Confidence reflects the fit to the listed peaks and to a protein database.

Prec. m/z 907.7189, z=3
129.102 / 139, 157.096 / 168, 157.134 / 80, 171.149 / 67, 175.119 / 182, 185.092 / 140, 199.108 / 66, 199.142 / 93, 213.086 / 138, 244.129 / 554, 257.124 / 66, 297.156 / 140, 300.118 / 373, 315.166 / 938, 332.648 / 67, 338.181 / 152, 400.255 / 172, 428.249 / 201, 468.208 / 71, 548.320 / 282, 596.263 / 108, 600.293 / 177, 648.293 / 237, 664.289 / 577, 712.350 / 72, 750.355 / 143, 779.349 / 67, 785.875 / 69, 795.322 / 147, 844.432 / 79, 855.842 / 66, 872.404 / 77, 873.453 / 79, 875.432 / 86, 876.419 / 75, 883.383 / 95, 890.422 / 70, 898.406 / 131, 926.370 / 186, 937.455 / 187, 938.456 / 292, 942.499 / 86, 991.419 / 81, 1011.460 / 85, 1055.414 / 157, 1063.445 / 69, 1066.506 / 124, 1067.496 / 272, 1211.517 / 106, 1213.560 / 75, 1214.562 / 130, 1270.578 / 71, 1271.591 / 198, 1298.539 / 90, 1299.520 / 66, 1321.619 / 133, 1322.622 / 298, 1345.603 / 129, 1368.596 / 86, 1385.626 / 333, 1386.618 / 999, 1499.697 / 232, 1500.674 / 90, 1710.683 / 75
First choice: SPDPAQSEAKPEADGWEMMPGM[Oxidation]MGR
Match confidence: 60%
Competing matches: SPDPAQSEAKPEADGWEMMPGMM[Oxidation]GR (confidence 35%)
Peak identities (best match):
129.102 / 139 ?, 157.096 / 168 a2, 157.134 / 80 ?, 171.149 / 67 ?, 175.119 / 182 y1, 185.092 / 140 b2, 199.108 / 66 ?, 199.142 / 93 ?, 213.086 / 138 ?, 244.129 / 554 ?, 257.124 / 66 ?, 297.156 / 140 int(PAQ), 300.118 / 373 b3, 315.166 / 938 ?, 332.648 / 67 y6++, 338.181 / 152 ?, 400.255 / 172 ?, 428.249 / 201 ?, 468.208 / 71 b5, 548.320 / 282 ?, 596.263 / 108 b6, 600.293 / 177 y6-CH4SO, 648.293 / 237 ?, 664.289 / 577 y6, 712.350 / 72 ?, 750.355 / 143 ?, 779.349 / 67 ?, 785.875 / 69 ?, 795.322 / 147 y7, 844.432 / 79 ?, 855.842 / 66 y15++, 872.404 / 77 ?, 873.453 / 79 ?, 875.432 / 86 ?, 876.419 / 75 ?, 883.383 / 95 b9, 890.422 / 70 ?, 898.406 / 131 ?, 926.370 / 186 y8, 937.455 / 187 ?, 938.456 / 292 ?, 942.499 / 86 ?, 991.419 / 81 y9-CH4SO, 1011.460 / 85 b10, 1055.414 / 157 y9, 1063.445 / 69 y19++, 1066.506 / 124 ?, 1067.496 / 272 ?, 1211.517 / 106 y22++, 1213.560 / 75 ?, 1214.562 / 130 ?, 1270.578 / 71 ?, 1271.591 / 198 ?, 1298.539 / 90 ?, 1299.520 / 66 ?, 1321.619 / 133 ?, 1322.622 / 298 ?, 1345.603 / 129 ?, 1368.596 / 86 ?, 1385.626 / 333 ?, 1386.618 / 999 ?, 1499.697 / 232 ?, 1500.674 / 90 ?, 1710.683 / 75 y15

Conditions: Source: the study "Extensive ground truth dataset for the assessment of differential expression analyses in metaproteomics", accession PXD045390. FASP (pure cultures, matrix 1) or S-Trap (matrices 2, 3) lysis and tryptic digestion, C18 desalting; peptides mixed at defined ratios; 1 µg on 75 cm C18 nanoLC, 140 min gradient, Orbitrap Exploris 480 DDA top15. Proteins were cut into peptides with trypsin. Fragmentation by HCD; spectra measured on Orbitrap Exploris 480.